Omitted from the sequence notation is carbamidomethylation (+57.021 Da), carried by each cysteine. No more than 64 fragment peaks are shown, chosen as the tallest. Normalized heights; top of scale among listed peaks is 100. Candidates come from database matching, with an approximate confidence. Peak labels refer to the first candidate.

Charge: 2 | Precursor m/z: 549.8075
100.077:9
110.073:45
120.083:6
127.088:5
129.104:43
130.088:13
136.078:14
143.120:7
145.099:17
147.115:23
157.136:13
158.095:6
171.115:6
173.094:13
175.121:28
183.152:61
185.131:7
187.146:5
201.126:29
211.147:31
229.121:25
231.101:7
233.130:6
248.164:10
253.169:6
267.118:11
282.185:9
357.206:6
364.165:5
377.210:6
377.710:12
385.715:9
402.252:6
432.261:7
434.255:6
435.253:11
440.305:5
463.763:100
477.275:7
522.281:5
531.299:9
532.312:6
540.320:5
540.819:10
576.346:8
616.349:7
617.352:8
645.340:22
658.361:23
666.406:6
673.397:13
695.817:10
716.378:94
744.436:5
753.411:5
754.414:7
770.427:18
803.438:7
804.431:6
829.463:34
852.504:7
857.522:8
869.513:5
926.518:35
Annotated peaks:
175.121 → y1
402.252 → y3
531.299 → y4
645.340 → y5
716.378 → y6
829.463 → y7
926.518 → y8
463.763 → y8++
173.094 → b2
158.095 → y1-NH3
145.099 → a2
282.185 → PLA internal
Leading candidate: ATPLANENIR - 0.99
Modified residues: none
Precursor error: +15.9 ppm
Intensity explained: 37%
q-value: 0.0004
From protein: Peptide ABC transporter substrate-binding protein (RAK27_15785, A0AAW9K989)
Residues: 319-328
Order not fixed by the main ion series: A1-T2, N8-I9

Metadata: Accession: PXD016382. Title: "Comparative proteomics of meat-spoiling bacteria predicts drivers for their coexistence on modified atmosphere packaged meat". Experimental condition: material: bacterial cells; medium: meat simulation medium; time: exponential growth phase. Digestion protease: trypsin. Measured on Q Exactive HF-X (HCD).